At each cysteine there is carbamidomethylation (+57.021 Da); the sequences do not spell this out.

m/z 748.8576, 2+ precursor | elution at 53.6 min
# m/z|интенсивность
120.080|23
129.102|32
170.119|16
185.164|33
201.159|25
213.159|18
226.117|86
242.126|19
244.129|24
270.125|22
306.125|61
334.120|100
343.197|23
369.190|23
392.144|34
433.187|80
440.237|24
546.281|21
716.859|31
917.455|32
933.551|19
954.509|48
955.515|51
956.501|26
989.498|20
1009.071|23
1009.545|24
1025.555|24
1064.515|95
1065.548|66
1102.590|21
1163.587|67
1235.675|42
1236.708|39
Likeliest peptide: M[+15.9949]WVFEEIVNGEK [90%]
Mods: oxidation on M1 | Molecular formula: C68H101N15O21S | Explained intensity: 44% | Backbone bonds with an ion: 4 of 11 | Protein match: Probable glycerol-3-phosphate dehydrogenase 2 (gpdh-2, P34517) | Position in protein: 71-82 | Taxon: Caenorhabditis elegans | Observed mass: 1495.701 Da | Stretches of unproven order: M1-W2, E5-I7, V8-K12
Explained peaks: 120.080 F immonium | 129.102 y1-H2O | 306.125 a2 | 334.120 b2 | 369.190 b3-CH4SO | 433.187 b3 | 546.281 y5 | 716.859 parent-CH4SO++ | 917.455 y8 | 1064.515 y9 | 1163.587 y10

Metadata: The origin of the sample is Caenorhabditis elegans. Sample conditions: material: embryos; treatment: heat stress (26 °C); extract: GFP-Trap immunoprecipitation. Protein digestion was performed with trypsin. MS2 spectra: HCD, acquired on Orbitrap Exploris 480.